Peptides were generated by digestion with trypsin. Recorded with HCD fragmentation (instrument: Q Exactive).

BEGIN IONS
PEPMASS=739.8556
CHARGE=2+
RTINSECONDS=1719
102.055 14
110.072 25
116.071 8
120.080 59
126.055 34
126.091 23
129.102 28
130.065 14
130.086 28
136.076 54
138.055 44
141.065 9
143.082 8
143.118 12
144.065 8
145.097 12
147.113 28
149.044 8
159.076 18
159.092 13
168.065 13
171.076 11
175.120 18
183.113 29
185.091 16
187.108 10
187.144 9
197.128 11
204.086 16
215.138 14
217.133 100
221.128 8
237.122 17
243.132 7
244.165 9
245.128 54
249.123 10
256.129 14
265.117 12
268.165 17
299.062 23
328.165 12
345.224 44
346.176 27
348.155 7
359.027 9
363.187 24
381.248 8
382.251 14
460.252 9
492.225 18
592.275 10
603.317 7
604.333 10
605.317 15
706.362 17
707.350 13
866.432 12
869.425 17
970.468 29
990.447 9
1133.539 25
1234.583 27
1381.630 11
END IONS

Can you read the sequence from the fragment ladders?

Precursor: m/z 739.8556; charge: 2+; neutral mass: 1477.697 Da.

Reading the y ions from the C-terminus, with water plus a proton (19.018) as the start:
y1 147.113: +128.095 = K
y3 363.187: +216.074 = maybe C + L/I, or D + T, or E + S; order not shown
y4 492.225: +129.038 = E
y5 605.317: +113.092 = L/I
y6 706.362: +101.045 = T
y7 869.425: +163.063 = Y
y8 970.468: +101.043 = T
y9 1133.539: +163.071 = Y
y10 1234.583: +101.044 = T
From the last y ion to the whole peptide (MH+): 244.12 = maybe F + P, or L/I + M; order not shown

With a proton (1.007) as the starting point, the b ladder from the N-terminus reads:
b2 245.128: +244.121 = maybe F + P, or L/I + M; order not shown
b3 346.176: +101.048 = T

From these steps alone: (244.121 Da)TYTYTLE(216.074 Da)K. Leu and Ile weigh the same, so both are written L.

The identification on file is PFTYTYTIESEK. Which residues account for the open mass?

PF accounts for the 244.121 gap (calc. 244.121).
SE accounts for the 216.074 gap (calc. 216.075).
Whole peptide: calculated 1477.698 Da, measured 1477.697.

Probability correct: 0.99
Assigned peaks: 102.055: E immonium, 120.080: F immonium, 129.102: y1-H2O, 130.086: y1-NH3, 136.076: Y immonium, 147.113: y1, 187.144: int(TI-CO), 197.128: int(TI-H2O), 215.138: int(TI), 217.133: a2, 221.128: int(FT-CO), 237.122: int(TY-CO), 243.132: int(IE), 245.128: b2, 249.123: int(FT), 265.117: int(TY), 328.165: b3-H2O, 346.176: b3, 363.187: y3, 492.225: y4, 592.275: b5-H2O, 605.317: y5, 706.362: y6, 869.425: y7, 970.468: y8, 1133.539: y9, 1234.583: y10